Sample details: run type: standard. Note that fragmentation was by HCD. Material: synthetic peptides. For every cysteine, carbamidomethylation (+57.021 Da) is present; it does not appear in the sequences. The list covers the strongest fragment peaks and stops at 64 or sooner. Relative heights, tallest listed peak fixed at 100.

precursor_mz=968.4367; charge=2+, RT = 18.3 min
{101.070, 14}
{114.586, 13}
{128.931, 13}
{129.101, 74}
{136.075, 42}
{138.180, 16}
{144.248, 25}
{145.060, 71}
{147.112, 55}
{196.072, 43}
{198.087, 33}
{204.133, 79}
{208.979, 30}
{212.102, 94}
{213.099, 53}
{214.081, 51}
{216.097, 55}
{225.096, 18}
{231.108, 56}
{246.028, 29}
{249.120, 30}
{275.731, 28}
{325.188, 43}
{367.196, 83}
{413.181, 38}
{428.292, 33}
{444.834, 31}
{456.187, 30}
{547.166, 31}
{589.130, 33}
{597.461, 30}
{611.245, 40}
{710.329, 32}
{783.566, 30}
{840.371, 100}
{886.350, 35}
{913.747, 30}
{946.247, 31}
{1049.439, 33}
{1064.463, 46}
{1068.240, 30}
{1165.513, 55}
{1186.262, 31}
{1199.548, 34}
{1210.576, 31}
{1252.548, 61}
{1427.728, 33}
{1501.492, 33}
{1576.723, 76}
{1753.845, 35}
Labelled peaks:
  840.371 y7
  367.196 y3
  204.133 y2
  1576.723 y14
  129.101 y1-H2O
  145.060 b2
  1252.548 y11
  1165.513 y10
  147.112 y1
  214.081 b3-H2O
  1064.463 y9
  325.188 int. PNL
  136.075 Imm-Y
  101.070 Imm-Q
Candidate sequences:
- GSSQPNLSTSHSEQEYGK, 99%
Mods: none
Precursor mass error: -0.9 ppm
Matched intensity: 41%
Bond coverage: 9 of 17
Order not shown by the fragments: G1-S2, S3-Q4, P5-L7, S10-H11, S12-E15